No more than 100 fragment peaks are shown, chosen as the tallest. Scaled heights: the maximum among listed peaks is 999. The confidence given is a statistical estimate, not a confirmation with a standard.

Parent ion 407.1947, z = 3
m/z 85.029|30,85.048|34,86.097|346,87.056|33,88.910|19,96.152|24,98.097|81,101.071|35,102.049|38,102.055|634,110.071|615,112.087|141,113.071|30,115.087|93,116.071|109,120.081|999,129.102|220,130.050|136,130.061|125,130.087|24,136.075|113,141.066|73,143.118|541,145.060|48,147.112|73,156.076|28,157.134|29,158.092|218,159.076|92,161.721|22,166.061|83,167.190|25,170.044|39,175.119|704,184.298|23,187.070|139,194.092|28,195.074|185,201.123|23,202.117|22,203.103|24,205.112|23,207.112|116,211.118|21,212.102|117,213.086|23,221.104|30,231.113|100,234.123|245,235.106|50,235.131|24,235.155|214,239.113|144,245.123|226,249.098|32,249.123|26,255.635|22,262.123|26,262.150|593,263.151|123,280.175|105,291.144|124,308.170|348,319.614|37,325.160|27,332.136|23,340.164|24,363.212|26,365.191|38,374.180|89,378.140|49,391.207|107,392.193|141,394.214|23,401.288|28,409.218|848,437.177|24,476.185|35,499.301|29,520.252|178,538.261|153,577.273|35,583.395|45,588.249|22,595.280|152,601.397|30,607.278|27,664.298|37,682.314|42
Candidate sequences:
  [Carbamidomethyl]-LHTESGEFSR (confidence 55%)
  LH[Carbamidomethyl]TESGEFSR (confidence 15%)
  none of these (confidence 30%)
The fragments leave the site open.
Measured neutral mass: 1218.562 Da
Peak annotations (first sequence):
Imm-L/I	86.097
Imm-E	102.055
Imm-H	110.071
Imm-R-NH3	112.087
Imm-F	120.081
a1+	143.118
internal-SG	145.060
y1-NH3+	158.092
internal-GE-CO	159.076
y1+	175.119
internal-GE	187.070
b3++	205.112
internal-FS-CO	207.112
internal-HT-CO	211.118
internal-HT-H2O	221.104
internal-FS	235.106
internal-HT	239.113
y2-NH3+	245.123
y2+	262.150
a2+	280.175
b2+	308.170
b3-H2O+	391.207
y3-NH3+	392.193
b3+	409.218
b4-H2O+	520.252
b4+	538.261
y5-H2O+	577.273
y5+	595.280
b5-H2O+	607.278
b6-H2O+	664.298
b6+	682.314

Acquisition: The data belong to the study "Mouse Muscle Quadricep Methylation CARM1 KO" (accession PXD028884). Species of origin: Mus musculus. Conditions of this sample: material: quadriceps muscle; genotype: CARM1 muscle knockout; extract: monomethyl arginine immunoaffinity enrichment. Cleavage enzyme: trypsin. Instrument = Q Exactive HF; fragmentation = HCD.